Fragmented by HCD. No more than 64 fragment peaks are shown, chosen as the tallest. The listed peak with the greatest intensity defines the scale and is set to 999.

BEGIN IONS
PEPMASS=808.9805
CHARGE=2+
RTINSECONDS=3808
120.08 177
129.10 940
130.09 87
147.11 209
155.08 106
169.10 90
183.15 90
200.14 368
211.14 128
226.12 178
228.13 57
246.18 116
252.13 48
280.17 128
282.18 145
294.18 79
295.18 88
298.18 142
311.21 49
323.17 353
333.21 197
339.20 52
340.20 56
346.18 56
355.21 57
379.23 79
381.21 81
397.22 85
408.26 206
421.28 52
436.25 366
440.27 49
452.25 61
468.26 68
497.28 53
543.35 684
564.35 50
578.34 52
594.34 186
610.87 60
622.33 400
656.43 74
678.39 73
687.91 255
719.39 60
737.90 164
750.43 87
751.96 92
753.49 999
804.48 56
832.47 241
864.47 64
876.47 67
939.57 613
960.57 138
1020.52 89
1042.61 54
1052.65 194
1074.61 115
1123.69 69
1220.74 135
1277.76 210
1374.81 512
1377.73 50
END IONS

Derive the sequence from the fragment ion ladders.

The precursor sits at m/z 808.9805 with charge 2+, so the neutral mass is 1615.946 Da.

The y series goes from the C-terminus, and its starting value is water plus a proton (19.018):
y1 147.11: +128.09 = K
y2 246.18: +99.07 = V
y3 333.21: +87.03 = S
y5 543.35: +210.14 = a gap consistent with L/I + P
y6 656.43: +113.08 = L/I
y7 753.49: +97.06 = P
y8 939.57: +186.08 = W
y9 1052.65: +113.08 = L/I
y10 1123.69: +71.04 = A
y11 1220.74: +97.05 = P
y12 1277.76: +57.02 = G
y13 1374.81: +97.05 = P
Last y ion to whole peptide (MH+): 242.14 = a gap consistent with E + L/I, or K + N

b-ion ladder, read starting at the N-terminus, from a single proton (1.007):
b 340.20: +339.19 = an unread stretch
b 397.22: +57.02 = G
b 678.39: +281.17 = an unread stretch
b 864.47: +186.08 = W
b 1074.61: +210.14 = a gap consistent with L/I + P

So far the sequence reads [242.14]PGPALWPL[210.14]SVK, with masses in place of the unread parts. L stands for leucine or isoleucine, which have the same mass.

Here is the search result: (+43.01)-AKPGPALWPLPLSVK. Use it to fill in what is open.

242.14: (+43.01)-AK, 242.138 by calculation
210.14: PL, 210.137 by calculation
Whole peptide: calculated 1615.945 Da, measured 1615.946.

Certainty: confident, 99%
Peak assignments:
- y7, 753.49
- y1-H2O, 129.10
- y5, 543.35
- y8, 939.57
- y13, 1374.81
- internal PGPALW, 622.33
- internal PGPAL, 436.25
- b3-NH3, 323.17
- y13 2+, 687.91
- y12, 1277.76
- y1, 147.11
- y3, 333.21
- y9, 1052.65
- b2-NH3, 226.12
- internal PAL, 282.18
- internal PLS, 298.18
- y11, 1220.74
- internal PL, 211.14
- internal PLS-H2O, 280.17
- y2, 246.18
- b10, 1074.61
- internal PG, 155.08
- y14 2+, 751.96
- internal PA, 169.10
- internal PL-CO, 183.15
- y1-NH3, 130.09
- b4, 397.22
- y6, 656.43
- b7, 678.39
- y10, 1123.69
- internal PALW, 468.26
- b8, 864.47
- y11 2+, 610.87
- b3, 340.20
- internal PLPL, 421.28
- internal GPAL, 339.20
- internal PGP, 252.13